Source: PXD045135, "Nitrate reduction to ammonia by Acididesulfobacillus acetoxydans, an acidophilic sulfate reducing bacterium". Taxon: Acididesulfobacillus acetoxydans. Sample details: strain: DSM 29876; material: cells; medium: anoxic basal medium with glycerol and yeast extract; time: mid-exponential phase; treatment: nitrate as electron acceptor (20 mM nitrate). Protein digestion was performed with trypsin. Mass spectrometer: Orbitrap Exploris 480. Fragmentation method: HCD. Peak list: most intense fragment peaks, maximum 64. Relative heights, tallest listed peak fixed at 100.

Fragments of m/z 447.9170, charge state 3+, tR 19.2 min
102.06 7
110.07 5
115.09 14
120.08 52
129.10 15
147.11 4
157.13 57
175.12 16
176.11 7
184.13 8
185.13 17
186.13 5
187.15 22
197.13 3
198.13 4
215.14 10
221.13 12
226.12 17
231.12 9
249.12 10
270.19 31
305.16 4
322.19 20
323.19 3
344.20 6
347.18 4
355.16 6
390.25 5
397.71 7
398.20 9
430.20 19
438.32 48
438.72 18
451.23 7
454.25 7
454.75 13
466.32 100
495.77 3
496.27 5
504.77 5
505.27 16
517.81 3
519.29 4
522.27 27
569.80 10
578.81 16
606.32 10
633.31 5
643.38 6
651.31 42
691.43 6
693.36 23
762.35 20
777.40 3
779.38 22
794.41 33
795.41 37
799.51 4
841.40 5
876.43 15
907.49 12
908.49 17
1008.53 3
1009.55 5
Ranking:
1) RLPVPQEAEFR [almost certain]
Elemental formula: C60H96N18O17; Bond coverage: 9 of 10; Protein match: Thioredoxin reductase (DEACI_2033, A0A8S0Y3M4); Species: Acididesulfobacillus acetoxydans; Precursor neutral mass: 1340.729 Da
Identified fragments:
- 175.12: y1
- 322.19: y2
- 451.23: y3
- 226.12: y3 2+
- 522.27: y4
- 651.31: y5
- 779.38: y6
- 876.43: y7
- 438.72: y7 2+
- 270.19: b2
- 184.13: b3 2+
- 466.32: b4
- 691.43: b6
- 305.16: y2-NH3
- 633.31: y5-H2O
- 762.35: y6-NH3
- 430.20: y7-NH3 2+
- 438.32: a4
- 197.13: internal-PV
- 355.16: internal-PQE
- 102.06: immonium E
- 120.08: immonium F
Likely also present: ALFTLTSSESKR/3 at m/z 447.25, with b2 185.13, y3 390.25, y4 519.29, y5 606.32, y6 693.36, y7 794.41, y8 907.49, y9 1008.53